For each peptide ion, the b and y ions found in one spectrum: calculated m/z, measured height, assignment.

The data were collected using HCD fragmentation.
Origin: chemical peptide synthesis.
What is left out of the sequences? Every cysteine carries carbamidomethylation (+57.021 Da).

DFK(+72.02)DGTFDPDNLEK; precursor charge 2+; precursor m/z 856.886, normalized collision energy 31
147.113 27 y1
263.103 9 b2
276.155 21 y2
389.239 6 y3
463.219 58 b3
489.232 1 y8(2+)
503.282 16 y4
548.235 2 b9(2+)
578.246 7 b4
662.770 1 b11(2+)
715.362 100 y6
719.312 1 b12(2+)
736.315 4 b6
830.389 26 y7
977.457 35 y8
998.410 1 b8
1078.505 1 y9
1135.527 30 y10
1250.554 28 y11
1437.617 1 b12
1566.659 2 b13

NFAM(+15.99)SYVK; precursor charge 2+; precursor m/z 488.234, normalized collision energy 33
147.113 100 y1
246.181 32 y2
262.119 19 b2
333.156 8 b3
357.678 2 y6(2+)
409.245 10 y3
431.212 5 y7(2+)
496.277 33 y4
643.312 41 y5
714.349 85 y6
861.417 7 y7

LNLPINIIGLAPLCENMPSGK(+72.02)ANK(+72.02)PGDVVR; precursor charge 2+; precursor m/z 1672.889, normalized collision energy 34
175.119 15 y1
228.134 43 b2
341.218 26 b3
373.256 32 y3
438.271 100 b4
551.355 37 b5
642.357 83 y6
665.398 31 b6
778.482 34 b7
956.516 16 y8
1027.553 34 y9
1061.672 12 b10
1468.775 70 y13
1713.859 12 y15

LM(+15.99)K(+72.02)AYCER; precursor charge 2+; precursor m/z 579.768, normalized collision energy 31
175.119 100 y1
261.127 54 b2
304.162 27 y2
461.243 61 b3
532.280 14 b4
695.343 1 b5

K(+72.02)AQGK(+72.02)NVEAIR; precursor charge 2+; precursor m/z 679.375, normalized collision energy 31
175.119 100 y1
272.160 38 b2
288.203 10 y2
329.182 2 b5(2+)
359.240 14 y3
400.219 30 b3
451.259 5 y7(2+)
457.241 4 b4
479.769 1 y8(2+)
488.283 16 y4
535.777 1 b9(2+)
543.799 1 y9(2+)
579.317 1 y10(2+)
587.351 8 y5
592.320 4 b10(2+)
701.394 23 y6
870.468 2 b7
901.510 15 y7
958.532 53 y8
999.511 2 b8
1070.548 11 b9
1086.590 48 y9
1157.627 23 y10
1183.632 1 b10

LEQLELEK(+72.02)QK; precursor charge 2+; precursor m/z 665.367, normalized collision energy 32
147.113 24 y1
243.134 89 b2
275.171 26 y2
359.211 3 y5(2+)
371.193 82 b3
423.732 1 y6(2+)
475.287 56 y3
484.277 12 b4
528.285 2 b8(2+)
592.314 2 b9(2+)
604.330 57 y4
613.319 8 b5
717.414 73 y5
726.403 4 b6
846.457 100 y6
855.446 4 b7
959.541 78 y7
1055.562 2 b8
1087.599 42 y8
1216.642 8 y9

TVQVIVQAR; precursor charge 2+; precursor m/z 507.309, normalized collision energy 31
175.119 100 y1
201.123 59 b2
237.145 6 y4(2+)
246.156 16 y2
293.687 1 y5(2+)
329.182 38 b3
343.221 1 y6(2+)
374.215 15 y3
407.251 2 y7(2+)
428.250 9 b4
473.283 31 y4
586.367 50 y5
685.436 34 y6
813.494 66 y7
839.499 1 b8

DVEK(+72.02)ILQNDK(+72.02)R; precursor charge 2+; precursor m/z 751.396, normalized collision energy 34
175.119 29 y1
215.103 14 b2
344.145 14 b3
375.235 43 y2
490.262 8 y3
544.261 36 b4
604.305 23 y4
657.345 6 b5
732.363 44 y5
845.448 100 y6
958.532 72 y7
1158.648 25 y8
1287.690 12 y9

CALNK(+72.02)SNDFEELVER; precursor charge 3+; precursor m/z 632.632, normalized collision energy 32
175.119 100 y1
258.661 4 y4(2+)
304.162 39 y2
387.703 5 y6(2+)
403.230 64 y3
516.314 69 y4
645.357 91 y5
659.318 1 b5
719.346 7 y11(2+)
746.350 4 b6
774.399 85 y6
796.867 4 b13(2+)
832.910 1 y13(2+)
921.468 32 y7
1036.495 9 y8
1150.537 17 y9